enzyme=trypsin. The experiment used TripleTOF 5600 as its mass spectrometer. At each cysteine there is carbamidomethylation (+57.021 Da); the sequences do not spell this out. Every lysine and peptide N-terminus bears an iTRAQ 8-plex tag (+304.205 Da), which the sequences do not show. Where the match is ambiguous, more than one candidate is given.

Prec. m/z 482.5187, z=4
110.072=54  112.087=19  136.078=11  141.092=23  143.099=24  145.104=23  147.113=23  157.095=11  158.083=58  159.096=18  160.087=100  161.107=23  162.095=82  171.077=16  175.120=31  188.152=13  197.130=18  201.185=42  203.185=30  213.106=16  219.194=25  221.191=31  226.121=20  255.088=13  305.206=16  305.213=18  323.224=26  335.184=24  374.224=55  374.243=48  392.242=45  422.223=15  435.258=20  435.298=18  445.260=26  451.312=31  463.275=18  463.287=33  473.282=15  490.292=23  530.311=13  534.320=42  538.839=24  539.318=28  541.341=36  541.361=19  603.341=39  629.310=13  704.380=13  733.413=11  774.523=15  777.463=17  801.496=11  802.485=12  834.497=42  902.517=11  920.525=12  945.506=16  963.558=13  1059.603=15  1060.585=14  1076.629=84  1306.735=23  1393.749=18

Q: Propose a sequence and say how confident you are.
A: SAASTEPQGPRPVLGR
Match probability: 0.99

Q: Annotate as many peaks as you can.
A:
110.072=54[?]  112.087=19[imm. R-NH3]  136.078=11[?]  141.092=23[?]  143.099=24[?]  145.104=23[?]  147.113=23[?]  157.095=11[?]  158.083=58[?]  159.096=18[?]  160.087=100[?]  161.107=23[?]  162.095=82[?]  171.077=16[?]  175.120=31[y1]  188.152=13[?]  197.130=18[?]  201.185=42[?]  203.185=30[?]  213.106=16[?]  219.194=25[?]  221.191=31[?]  226.121=20[?]  255.088=13[?]  305.206=16[?]  305.213=18[whole tag]  323.224=26[?]  335.184=24[?]  374.224=55[?]  374.243=48[?]  392.242=45[b1]  422.223=15[?]  435.258=20[?]  435.298=18[?]  445.260=26[?]  451.312=31[?]  463.275=18[?]  463.287=33[b2]  473.282=15[?]  490.292=23[y9++]  530.311=13[y10-NH3++]  534.320=42[b3]  538.839=24[?]  539.318=28[?]  541.341=36[y5]  541.361=19[?]  603.341=39[y11++]  629.310=13[?]  704.380=13[b5-H2O]  733.413=11[?]  774.523=15[?]  777.463=17[y7-NH3]  801.496=11[?]  802.485=12[?]  834.497=42[y8-NH3]  902.517=11[?]  920.525=12[?]  945.506=16[?]  963.558=13[?]  1059.603=15[y10-NH3]  1060.585=14[?]  1076.629=84[y10]  1306.735=23[y12]  1393.749=18[y13]

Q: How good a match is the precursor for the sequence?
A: The calculated value is m/z 482.5220, and the resulting error is -6.9 ppm.

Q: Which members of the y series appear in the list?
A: y1, y5, y9, y10, y11, y12 and y13.